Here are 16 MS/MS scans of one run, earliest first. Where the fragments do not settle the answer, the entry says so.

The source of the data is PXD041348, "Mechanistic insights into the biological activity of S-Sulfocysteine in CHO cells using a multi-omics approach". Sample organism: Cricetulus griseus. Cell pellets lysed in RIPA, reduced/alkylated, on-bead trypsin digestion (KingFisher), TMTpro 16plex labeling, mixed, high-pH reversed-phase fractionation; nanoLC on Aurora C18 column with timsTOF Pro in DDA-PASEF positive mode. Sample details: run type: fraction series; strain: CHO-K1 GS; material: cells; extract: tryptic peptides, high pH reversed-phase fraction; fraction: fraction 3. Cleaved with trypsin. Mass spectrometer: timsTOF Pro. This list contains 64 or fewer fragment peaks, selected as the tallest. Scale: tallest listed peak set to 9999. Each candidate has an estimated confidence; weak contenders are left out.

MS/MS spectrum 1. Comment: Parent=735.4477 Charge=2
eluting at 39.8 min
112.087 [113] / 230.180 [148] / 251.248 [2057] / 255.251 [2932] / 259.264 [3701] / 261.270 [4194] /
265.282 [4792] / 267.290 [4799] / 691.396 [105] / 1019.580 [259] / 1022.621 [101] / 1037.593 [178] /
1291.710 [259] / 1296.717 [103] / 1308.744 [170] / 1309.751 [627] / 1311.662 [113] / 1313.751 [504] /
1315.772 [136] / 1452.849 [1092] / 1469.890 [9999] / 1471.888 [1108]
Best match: (tmtpro)-RTETVQK(tmtpro)
Confidence: probable
Lower-ranked matches: none
Mass error: -3.4 ppm
Precursor neutral mass: 1468.881 Da
Order taken from the database: R1-E3, T4-Q6
Peak identities: b3 (691.396), b6 (1019.580), precursor (1469.890), imm R-NH3 (112.087)

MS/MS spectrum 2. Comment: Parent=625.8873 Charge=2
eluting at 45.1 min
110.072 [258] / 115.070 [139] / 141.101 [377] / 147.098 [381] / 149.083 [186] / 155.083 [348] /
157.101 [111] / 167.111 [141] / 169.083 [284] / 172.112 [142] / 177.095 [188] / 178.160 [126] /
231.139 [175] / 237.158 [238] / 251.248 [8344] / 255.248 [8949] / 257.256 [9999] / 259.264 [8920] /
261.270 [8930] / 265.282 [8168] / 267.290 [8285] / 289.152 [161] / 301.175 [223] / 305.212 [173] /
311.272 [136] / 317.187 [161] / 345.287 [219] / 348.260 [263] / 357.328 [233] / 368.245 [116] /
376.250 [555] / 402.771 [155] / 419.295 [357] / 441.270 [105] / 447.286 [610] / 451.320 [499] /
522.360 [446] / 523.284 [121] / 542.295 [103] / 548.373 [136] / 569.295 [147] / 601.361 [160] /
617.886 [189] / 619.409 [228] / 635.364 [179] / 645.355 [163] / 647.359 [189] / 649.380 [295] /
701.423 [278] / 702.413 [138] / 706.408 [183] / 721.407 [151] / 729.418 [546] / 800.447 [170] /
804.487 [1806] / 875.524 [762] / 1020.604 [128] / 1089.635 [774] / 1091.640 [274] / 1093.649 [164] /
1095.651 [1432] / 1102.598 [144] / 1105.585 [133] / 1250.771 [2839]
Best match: (tmtpro)-AAPGQAK(tmtpro)
Confidence: probable
Lower-ranked matches: none
Mass error: -3.1 ppm
From protein: Active regulator of SIRT1 (Rps19bp1, G3IHE1)
Protein positions: 21-27
Organism: Cricetulus griseus
Precursor neutral mass: 1249.760 Da
Order taken from the database: P3-G4
Peak identities: y1 (451.320), y2 (522.360), y5 (804.487), y6 (875.524), b1 (376.250), b2 (447.286), b4 (601.361), b5 (729.418), a2 (419.295), a5 (701.423), precursor (1250.771), whole tag (305.212)

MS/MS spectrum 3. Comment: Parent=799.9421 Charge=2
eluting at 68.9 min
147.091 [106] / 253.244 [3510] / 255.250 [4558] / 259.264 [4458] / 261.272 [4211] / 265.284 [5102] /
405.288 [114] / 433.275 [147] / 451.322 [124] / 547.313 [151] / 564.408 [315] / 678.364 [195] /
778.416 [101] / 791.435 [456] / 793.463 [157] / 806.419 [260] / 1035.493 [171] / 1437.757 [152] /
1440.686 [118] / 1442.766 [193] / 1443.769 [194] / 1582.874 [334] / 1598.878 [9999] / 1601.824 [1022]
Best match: (tmtpro)-QNMQNDLK(tmtpro)
Confidence: probable
Lower-ranked matches: none
Mass error: -2.9 ppm
Precursor neutral mass: 1597.870 Da
Order taken from the database: N5-D6
Peak identities: y1 (451.322), y2 (564.408), b1 (433.275), b2 (547.313), b3 (678.364), b4 (806.419), b6 (1035.493), precursor-NH3²⁺ (791.435)

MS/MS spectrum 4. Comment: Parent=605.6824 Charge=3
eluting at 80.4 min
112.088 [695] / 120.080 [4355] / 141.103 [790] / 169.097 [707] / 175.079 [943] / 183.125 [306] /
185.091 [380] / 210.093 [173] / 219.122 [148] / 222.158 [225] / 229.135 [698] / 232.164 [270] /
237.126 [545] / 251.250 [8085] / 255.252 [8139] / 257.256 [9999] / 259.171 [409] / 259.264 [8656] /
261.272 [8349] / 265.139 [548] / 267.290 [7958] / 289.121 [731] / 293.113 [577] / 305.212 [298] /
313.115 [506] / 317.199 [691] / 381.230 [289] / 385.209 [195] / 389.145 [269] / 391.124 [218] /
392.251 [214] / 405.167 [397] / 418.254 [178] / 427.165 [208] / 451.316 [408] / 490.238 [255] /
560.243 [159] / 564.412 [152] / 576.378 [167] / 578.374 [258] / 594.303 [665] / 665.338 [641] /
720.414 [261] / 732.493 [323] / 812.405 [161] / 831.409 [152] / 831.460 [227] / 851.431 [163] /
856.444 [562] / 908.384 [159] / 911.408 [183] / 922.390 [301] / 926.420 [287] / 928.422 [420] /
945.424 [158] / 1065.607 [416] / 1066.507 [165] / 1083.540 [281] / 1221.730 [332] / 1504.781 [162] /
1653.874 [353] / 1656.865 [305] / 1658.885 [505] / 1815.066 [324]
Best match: (tmtpro)-SSDAFRDPAIK(tmtpro)
Confidence: probable
Lower-ranked matches: none
Mass error: +3.9 ppm
Precursor neutral mass: 1814.025 Da
Order taken from the database: S2-D3, R6-D7, P8-A9
Peak identities: y1 (451.316), y2 (564.412), y4 (732.493), y8 (1221.730), b1 (392.251), b3 (594.303), b4 (665.338), b5 (812.405), b7 (1083.540), b7-NH3 (1066.507), imm R-NH3 (112.088), imm F (120.080), whole tag (305.212)

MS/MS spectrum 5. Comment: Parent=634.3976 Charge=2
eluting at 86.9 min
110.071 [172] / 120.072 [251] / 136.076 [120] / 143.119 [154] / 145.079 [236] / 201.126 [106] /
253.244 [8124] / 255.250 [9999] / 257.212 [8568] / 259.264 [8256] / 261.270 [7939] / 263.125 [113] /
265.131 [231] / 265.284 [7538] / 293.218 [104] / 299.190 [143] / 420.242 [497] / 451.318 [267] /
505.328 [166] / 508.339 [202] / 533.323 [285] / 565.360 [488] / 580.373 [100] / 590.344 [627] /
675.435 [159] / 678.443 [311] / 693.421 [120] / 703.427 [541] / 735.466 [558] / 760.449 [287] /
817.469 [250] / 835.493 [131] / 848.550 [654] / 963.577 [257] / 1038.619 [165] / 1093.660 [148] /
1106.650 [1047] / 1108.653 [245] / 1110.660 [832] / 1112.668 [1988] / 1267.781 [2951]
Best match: (tmtpro)-DLGLGGK(tmtpro)
Confidence: probable
Lower-ranked matches: none
Mass error: +1.1 ppm
Precursor neutral mass: 1266.781 Da
Order taken from the database: none
Peak identities: y1 (451.318), y2 (508.339), y3 (565.360), y4 (678.443), y5 (735.466), y6 (848.550), b1 (420.242), b2 (533.323), b3 (590.344), b4 (703.427), b5 (760.449), b6 (817.469), a2 (505.328), a4 (675.435), precursor (1267.781)

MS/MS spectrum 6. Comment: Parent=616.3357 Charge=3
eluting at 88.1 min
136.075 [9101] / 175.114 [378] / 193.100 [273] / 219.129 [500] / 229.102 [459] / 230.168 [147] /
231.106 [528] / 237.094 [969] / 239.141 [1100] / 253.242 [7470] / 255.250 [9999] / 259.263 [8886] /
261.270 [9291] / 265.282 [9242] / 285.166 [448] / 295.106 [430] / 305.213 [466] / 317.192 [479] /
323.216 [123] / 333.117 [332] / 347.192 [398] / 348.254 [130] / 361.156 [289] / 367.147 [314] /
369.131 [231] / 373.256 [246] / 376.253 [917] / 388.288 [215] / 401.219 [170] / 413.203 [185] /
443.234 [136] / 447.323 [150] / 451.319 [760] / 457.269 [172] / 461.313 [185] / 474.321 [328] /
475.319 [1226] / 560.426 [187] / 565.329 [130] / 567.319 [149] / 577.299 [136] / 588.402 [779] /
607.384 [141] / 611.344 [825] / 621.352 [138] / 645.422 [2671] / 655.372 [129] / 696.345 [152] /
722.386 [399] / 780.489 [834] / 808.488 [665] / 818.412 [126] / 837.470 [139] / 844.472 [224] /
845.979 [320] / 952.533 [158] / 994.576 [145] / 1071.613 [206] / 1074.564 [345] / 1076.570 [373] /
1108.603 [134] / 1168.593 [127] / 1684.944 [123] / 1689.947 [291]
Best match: (tmtpro)-AVLGYADNQC(cam)K(tmtpro)
Confidence: secure
Lower-ranked matches: none
Mass error: -2.8 ppm
From protein: Glyoxalase domain-containing protein 4 (Glod4, G3HTG9)
Protein positions: 173-183
Organism: Cricetulus griseus
Precursor neutral mass: 1845.985 Da
Order taken from the database: A6-N8
Peak identities: y1 (451.319), y2 (611.344), b1 (376.253), b2 (475.319), b3 (588.402), b4 (645.422), b5 (808.488), b8 (1108.603), y3-NH3 (722.386), a1 (348.254), a2 (447.323), a5 (780.489), imm Y (136.075), whole tag (305.213)

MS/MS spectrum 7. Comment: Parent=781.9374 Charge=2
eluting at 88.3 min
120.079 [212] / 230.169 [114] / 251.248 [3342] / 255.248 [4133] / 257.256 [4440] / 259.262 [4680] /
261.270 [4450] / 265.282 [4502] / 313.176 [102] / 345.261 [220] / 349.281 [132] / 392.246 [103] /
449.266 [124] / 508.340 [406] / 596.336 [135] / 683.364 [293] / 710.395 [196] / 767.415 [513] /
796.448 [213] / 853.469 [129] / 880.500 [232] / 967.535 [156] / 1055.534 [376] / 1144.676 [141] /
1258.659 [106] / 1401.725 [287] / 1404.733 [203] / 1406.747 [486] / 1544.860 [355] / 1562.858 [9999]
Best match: (tmtpro)-SGFSLGSDGK(tmtpro)
Confidence: probable
Lower-ranked matches: none
Mass error: +0.3 ppm
Precursor neutral mass: 1561.860 Da
Order taken from the database: S7-D8, G9-K10
Peak identities: y2 (508.340), y4 (710.395), y5 (767.415), y6 (880.500), y7 (967.535), b1 (392.246), b2 (449.266), b3 (596.336), b4 (683.364), b5 (796.448), b6 (853.469), b8 (1055.534), precursor (1562.858), imm F (120.079)

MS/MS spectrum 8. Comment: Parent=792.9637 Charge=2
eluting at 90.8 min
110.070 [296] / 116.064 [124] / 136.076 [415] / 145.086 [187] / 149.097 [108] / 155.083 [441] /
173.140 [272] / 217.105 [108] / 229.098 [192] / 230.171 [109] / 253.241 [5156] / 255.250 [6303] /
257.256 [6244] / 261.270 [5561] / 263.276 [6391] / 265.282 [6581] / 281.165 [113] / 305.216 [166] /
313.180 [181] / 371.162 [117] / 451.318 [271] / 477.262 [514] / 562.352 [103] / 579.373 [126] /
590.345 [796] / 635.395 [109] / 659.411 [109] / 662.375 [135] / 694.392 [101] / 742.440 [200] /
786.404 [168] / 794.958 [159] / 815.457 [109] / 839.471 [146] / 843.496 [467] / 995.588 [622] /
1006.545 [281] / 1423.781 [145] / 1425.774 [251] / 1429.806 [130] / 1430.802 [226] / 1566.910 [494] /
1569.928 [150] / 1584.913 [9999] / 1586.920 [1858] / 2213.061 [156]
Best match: (tmtpro)-GDLPGVYQK(tmtpro)
Confidence: probable
Lower-ranked matches: none
Mass error: -2.5 ppm
From protein: Superkiller complex protein 3 (Ttc37, G3H761)
Protein positions: 94-102
Organism: Cricetulus griseus
Precursor neutral mass: 1583.913 Da
Order taken from the database: G1-D2, P4-V6
Peak identities: y1 (451.318), y2 (579.373), y3 (742.440), y6 (995.588), b2 (477.262), b3 (590.345), b6 (843.496), b7 (1006.545), a3 (562.352), precursor (1584.913), imm Y (136.076), whole tag (305.216)

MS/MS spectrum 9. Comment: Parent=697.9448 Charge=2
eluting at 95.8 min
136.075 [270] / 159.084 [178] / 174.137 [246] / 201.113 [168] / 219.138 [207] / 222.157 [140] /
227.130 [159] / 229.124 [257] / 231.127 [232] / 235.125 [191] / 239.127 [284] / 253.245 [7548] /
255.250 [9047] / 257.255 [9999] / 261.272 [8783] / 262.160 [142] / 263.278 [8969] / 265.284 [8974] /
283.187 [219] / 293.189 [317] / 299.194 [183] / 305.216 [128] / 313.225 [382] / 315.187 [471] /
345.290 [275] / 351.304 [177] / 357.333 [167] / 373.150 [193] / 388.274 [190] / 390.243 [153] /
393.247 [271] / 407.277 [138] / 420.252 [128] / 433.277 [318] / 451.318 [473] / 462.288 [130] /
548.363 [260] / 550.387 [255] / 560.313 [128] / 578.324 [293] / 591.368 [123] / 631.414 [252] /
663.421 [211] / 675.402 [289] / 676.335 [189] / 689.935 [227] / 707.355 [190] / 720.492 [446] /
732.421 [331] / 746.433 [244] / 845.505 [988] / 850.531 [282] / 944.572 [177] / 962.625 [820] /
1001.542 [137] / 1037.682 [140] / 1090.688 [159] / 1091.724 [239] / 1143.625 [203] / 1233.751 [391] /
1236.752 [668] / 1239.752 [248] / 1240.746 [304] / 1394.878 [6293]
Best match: (tmtpro)-QIEGLVK(tmtpro)
Confidence: probable
Lower-ranked matches: none
Mass error: -2.8 ppm
Precursor neutral mass: 1393.875 Da
Order taken from the database: I2-E3
Peak identities: y1 (451.318), y2 (550.387), y4 (720.492), y6 (962.625), b1 (433.277), b3 (675.402), b4 (732.421), b5 (845.505), b6 (944.572), precursor (1394.878), whole tag (305.216)

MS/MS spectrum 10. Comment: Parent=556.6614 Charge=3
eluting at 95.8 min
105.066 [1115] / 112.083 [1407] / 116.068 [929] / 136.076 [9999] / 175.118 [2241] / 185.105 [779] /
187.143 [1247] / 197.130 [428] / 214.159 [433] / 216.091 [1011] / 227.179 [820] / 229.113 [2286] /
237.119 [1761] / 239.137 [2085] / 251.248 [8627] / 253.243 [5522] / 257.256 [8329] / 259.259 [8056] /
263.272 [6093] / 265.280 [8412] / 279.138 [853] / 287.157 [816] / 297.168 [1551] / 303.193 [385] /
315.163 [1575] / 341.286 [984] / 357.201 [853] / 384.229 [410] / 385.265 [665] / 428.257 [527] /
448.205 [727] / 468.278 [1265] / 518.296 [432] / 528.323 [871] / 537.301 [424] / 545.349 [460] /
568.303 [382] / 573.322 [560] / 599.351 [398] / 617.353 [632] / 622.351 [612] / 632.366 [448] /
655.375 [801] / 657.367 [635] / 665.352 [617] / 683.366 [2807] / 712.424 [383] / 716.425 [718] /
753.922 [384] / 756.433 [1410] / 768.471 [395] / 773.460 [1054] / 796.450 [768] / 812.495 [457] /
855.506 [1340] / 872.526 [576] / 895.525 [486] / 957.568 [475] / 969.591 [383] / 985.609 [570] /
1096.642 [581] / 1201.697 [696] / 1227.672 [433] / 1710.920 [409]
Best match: (tmtpro)-YSQLVVETIRR
Confidence: secure
Lower-ranked matches: none
Mass error: -4.0 ppm
From protein: H1.10 linker histone (LOC113836998, A0A8C2M9P6)
Protein positions: 47-57
Organism: Cricetulus griseus
Precursor neutral mass: 1666.962 Da
Order taken from the database: S2-Q3, V6-E7, T8-R10
Peak identities: y1 (175.118), y4 (545.349), y6 (773.460), y7 (872.526), y8 (985.609), b1 (468.278), b3 (683.366), b4 (796.450), b5 (895.525), y4-NH3 (528.323), y5-NH3 (657.367), y6-NH3 (756.433), y7-NH3 (855.506), y7-NH3²⁺ (428.257), y9-NH3 (1096.642), b2-H2O (537.301), b3-H2O (665.352), a3 (655.375), imm Y (136.076)

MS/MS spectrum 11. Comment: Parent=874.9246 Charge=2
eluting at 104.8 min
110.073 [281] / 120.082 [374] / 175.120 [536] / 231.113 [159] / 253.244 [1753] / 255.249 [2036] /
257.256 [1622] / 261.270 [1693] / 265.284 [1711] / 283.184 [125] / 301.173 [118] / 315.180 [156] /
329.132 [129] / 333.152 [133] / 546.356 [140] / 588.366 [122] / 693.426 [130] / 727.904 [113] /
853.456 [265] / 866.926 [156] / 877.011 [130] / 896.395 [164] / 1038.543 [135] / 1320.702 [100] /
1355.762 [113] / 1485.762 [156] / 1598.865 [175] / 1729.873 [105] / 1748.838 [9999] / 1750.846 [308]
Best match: (tmtpro)-GAIFC(cam)PSC(cam)YDVR
Confidence: probable
Lower-ranked matches: none
Mass error: -0.0 ppm
Precursor neutral mass: 1747.835 Da
Order taken from the database: G1-I3, P6-V11
Peak identities: y1 (175.120), y7 (896.395), b3 (546.356), b4 (693.426), b5 (853.456), precursor (1748.838), imm F (120.082)

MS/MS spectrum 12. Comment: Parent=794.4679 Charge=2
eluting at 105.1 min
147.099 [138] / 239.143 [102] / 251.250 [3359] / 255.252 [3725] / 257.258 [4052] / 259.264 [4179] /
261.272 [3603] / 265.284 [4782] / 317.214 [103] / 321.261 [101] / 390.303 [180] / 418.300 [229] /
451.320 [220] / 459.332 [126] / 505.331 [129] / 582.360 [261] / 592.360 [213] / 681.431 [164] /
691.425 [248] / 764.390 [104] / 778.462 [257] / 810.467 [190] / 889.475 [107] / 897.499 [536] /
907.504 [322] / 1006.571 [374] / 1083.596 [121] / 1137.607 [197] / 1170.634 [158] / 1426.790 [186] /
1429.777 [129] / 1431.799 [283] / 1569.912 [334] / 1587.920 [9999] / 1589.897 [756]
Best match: (tmtpro)-ISSVSEVMK(tmtpro)
Confidence: probable
Lower-ranked matches: none
Mass error: +0.9 ppm
Precursor neutral mass: 1586.921 Da
Order taken from the database: none
Peak identities: y1 (451.320), y2 (582.360), y3 (681.431), y4 (810.467), y5 (897.499), y7 (1083.596), y8 (1170.634), b1 (418.300), b2 (505.331), b3 (592.360), b4 (691.425), b5 (778.462), b6 (907.504), b7 (1006.571), b8 (1137.607), a1 (390.303), precursor (1587.920)

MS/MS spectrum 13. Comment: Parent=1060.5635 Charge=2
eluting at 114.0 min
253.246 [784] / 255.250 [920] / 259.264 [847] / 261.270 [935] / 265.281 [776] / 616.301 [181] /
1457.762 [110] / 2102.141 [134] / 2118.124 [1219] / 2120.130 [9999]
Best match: (tmtpro)-VSVSSGPASPFALPQESR
Confidence: uncertain
Lower-ranked matches: none
Precursor neutral mass: 2119.112 Da
Peak identities: y5 (616.301), precursor (2120.130)

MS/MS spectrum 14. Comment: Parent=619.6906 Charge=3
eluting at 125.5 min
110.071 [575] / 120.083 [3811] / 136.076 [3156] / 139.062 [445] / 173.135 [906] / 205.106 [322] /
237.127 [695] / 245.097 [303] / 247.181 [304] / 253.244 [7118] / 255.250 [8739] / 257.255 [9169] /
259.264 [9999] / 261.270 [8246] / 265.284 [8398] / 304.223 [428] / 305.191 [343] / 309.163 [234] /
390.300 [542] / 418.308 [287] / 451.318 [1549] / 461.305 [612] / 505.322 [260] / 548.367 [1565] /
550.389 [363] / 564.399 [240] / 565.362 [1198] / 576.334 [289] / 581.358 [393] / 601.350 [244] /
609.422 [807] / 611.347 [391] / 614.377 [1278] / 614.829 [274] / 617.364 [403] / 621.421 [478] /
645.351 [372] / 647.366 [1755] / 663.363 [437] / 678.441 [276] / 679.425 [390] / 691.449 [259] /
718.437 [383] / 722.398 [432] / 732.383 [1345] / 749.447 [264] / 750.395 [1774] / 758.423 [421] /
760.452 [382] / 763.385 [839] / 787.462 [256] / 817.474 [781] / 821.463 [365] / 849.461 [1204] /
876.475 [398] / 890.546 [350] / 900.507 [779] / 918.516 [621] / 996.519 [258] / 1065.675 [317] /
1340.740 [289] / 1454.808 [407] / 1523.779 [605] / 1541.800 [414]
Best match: (tmtpro)-GVDSSVFEALPK(tmtpro)
Confidence: probable
Lower-ranked matches: none
Mass error: -2.2 ppm
Precursor neutral mass: 1856.050 Da
Order taken from the database: G1-V2, E8-L10
Peak identities: y1 (451.318), y2 (548.367), b2 (461.305), b3 (576.334), b4 (663.363), b5 (750.395), b6 (849.461), b7 (996.519), b4-H2O (645.351), b5-H2O (732.383), a5 (722.398), a6 (821.463), imm F (120.083)
Further peaks fit a co-eluting peptide: (tmtpro)-LGGDLGTYVINK(tmtpro) (3+, m/z 620.03): y2 (565.362), b4 (647.366), y3 (678.441), b5 (760.452), b6 (817.474), b7 (918.516)

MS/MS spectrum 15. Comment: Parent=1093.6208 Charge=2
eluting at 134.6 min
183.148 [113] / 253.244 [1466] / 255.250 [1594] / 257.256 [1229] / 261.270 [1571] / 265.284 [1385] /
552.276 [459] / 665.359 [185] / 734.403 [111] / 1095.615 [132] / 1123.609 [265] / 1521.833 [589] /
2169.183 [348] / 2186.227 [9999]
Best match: (tmtpro)-SINDNIAIFTDVQK(tmtpro)
Confidence: uncertain
Lower-ranked matches: none
Precursor neutral mass: 2185.227 Da
Peak identities: b4 (734.403), precursor (2186.227)

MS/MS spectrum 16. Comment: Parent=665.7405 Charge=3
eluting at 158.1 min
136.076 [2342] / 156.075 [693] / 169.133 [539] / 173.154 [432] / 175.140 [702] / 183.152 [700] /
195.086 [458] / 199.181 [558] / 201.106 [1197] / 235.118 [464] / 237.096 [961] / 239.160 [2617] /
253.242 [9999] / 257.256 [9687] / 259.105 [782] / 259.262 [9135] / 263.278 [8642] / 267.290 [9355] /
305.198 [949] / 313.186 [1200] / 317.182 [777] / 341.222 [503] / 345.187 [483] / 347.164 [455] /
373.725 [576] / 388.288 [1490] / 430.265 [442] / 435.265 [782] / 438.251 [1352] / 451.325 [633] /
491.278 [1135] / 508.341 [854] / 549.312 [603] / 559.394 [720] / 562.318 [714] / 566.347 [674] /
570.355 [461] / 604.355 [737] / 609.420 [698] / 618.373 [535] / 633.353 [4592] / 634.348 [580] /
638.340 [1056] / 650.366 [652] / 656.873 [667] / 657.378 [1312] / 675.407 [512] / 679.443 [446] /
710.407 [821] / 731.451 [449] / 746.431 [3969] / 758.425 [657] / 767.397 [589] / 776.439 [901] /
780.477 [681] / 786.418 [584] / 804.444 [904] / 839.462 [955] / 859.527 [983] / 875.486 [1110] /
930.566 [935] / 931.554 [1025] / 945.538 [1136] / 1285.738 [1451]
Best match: (tmtpro)-EQAILALTATLDK(tmtpro)
Confidence: probable
Lower-ranked matches: none
Mass error: +4.4 ppm
Precursor neutral mass: 1994.200 Da
Order taken from the database: E1-Q2, L7-A9
Peak identities: y1 (451.325), y2 (566.347), y3 (679.443), y4 (780.477), b2 (562.318), b3 (633.353), b4 (746.431), b5 (859.527), b6 (930.566), y2-NH3 (549.312)
Further peaks fit a co-eluting peptide: (tmtpro)-IGEAEAAVIEAMGK(tmtpro) (3+, m/z 666.38): y2 (508.341), b4 (675.407), b5 (804.444), y5 (839.462), b6 (875.486)